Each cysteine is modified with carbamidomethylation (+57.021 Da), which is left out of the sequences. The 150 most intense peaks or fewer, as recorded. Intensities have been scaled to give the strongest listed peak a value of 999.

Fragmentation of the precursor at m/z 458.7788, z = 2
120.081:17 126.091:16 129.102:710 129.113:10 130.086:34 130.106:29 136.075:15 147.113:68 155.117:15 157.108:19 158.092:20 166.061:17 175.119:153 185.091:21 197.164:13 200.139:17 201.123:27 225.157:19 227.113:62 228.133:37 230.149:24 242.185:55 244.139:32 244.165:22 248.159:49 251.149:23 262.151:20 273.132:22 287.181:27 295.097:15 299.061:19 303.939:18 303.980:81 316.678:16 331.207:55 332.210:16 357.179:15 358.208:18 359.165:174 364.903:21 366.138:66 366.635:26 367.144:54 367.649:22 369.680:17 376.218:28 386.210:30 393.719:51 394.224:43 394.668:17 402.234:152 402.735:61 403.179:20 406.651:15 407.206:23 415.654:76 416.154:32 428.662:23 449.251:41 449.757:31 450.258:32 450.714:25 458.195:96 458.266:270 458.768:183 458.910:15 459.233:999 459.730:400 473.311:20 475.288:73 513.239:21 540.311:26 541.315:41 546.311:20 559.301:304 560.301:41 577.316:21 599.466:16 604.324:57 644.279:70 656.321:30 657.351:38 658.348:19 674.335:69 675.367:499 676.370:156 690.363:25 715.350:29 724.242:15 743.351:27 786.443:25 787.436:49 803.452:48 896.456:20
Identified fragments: 129.102 [y1-H2O] | 130.086 [y1-NH3] | 130.106 [y1-H2O iso1] | 147.113 [y1] | 225.157 [b2-NH3] | 230.149 [y2-H2O] | 242.185 [b2] | 248.159 [y2] | 357.179 [int(EVQ)] | 358.208 [y3-H2O] | 376.218 [y3] | 393.719 [y7-NH3²⁺] | 394.224 [y7-NH3²⁺ iso1] | 402.234 [y7²⁺] | 402.735 [y7²⁺ iso1] | 475.288 [y4] | 604.324 [y5] | 657.351 [y6-H2O] | 658.348 [y6-H2O iso1] | 675.367 [y6] | 676.370 [y6 iso1] | 786.443 [y7-NH3] | 803.452 [y7]
ID: LKAEVQTK
Estimated confidence: confident, 99%
PTMs: none; Molecular formula: C40H73N11O13; Theoretical neutral mass: 915.5389 Da; Precursor mass error: +4.5 ppm; Share of listed intensity explained: 34%; Bond coverage: 7 of 7; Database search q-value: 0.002; Protein: Tolloid-like protein 2 (TLL2, Q9Y6L7); Order taken from the database: none
Probable second peptide in the scan: SRDPGMVR, 2+, precursor 459.24. Ions: 175.119 [y1] | 244.139 [b2] | 359.165 [b3] | 513.239 [b5] | 559.301 [y5] | 644.279 [b6] | 743.351 [b7]

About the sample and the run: Origin (species): Homo sapiens. Sample details: run type: blank. The protease used was trypsin. The instrument in this experiment was Q Exactive HF; ions were fragmented by HCD.